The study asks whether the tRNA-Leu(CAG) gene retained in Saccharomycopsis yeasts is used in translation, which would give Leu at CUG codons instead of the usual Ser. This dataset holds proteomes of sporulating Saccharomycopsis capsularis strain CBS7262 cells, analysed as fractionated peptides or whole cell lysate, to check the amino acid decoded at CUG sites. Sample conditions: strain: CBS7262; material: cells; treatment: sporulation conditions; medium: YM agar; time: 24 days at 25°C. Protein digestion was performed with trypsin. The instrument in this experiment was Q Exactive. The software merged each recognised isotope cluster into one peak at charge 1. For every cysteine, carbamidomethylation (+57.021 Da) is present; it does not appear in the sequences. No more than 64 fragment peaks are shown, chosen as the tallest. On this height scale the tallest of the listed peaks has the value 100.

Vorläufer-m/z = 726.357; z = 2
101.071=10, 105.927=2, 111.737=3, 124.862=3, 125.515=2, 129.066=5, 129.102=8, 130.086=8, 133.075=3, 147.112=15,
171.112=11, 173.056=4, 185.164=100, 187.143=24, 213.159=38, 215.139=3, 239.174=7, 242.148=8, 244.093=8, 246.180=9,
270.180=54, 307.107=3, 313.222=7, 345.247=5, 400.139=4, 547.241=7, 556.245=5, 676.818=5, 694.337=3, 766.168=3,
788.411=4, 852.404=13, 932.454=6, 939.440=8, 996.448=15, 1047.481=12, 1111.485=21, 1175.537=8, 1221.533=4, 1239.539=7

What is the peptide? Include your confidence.
VLGAN[Deamidated]GSGTM[Oxidation]SDVVK
Conf.: 99%

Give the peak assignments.
y1 (147.112), y2 (246.180), y3 (345.247), y6 (694.337), y8 (852.404), y9 (939.440), y10 (996.448), y11 (1111.485), y11++ (556.245), y13 (1239.539), y14++ (676.818), b2 (213.159), b3 (270.180), y1-H2O (129.102), y1-NH3 (130.086), y8-CH4SO (788.411), y11-CH4SO (1047.481), y11-H2O++ (547.241), y13-CH4SO (1175.537), y13-H2O (1221.533), a2 (185.164), int. GA-CO (101.071), int. GA (129.066), int. LG (171.112), int. N[Deamidated]G (173.056), int. LGA (242.148), int. GAN[Deamidated] (244.093)